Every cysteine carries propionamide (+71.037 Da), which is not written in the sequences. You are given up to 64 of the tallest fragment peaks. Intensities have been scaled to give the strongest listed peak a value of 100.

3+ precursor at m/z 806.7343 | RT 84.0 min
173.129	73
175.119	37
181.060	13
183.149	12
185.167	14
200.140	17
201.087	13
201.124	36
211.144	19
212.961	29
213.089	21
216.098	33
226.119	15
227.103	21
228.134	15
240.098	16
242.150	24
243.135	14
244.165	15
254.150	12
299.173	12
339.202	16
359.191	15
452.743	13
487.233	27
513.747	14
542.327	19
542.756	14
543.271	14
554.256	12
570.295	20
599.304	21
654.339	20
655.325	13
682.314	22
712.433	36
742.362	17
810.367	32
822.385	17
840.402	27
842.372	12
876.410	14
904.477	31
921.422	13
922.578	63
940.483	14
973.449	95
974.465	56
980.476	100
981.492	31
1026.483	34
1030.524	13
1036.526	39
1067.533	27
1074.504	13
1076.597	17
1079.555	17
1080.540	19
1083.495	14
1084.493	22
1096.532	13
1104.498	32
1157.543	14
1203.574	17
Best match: PLEQSVGEWLEAVGLQQYESR - 98%
Mods: none; Chemical formula: C107H164N28O36; Theoretical neutral mass: 2417.1863 Da; Explained intensity: 23%; Bond coverage: 10 of 20; Protein: Ankyrin repeat and SAM domain-containing protein 1A (ANKS1A, A0A3Q1MSQ6); Measured neutral mass: 2417.181 Da
Labelled peaks: y8 (980.476); y1 (175.119); b9 (1026.483); y6 (810.367); b8 (840.402); y5 (682.314); b6 (654.339); b2 (211.144); y9 (1079.555); b8-H2O (822.385); int AVG (228.134); a2 (183.149); y4 (554.256)

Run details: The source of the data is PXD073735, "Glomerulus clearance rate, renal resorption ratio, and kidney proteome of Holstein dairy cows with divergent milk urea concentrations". Taxonomy: Bos taurus. The protease here was trypsin. The peptides were measured on Q Exactive HF.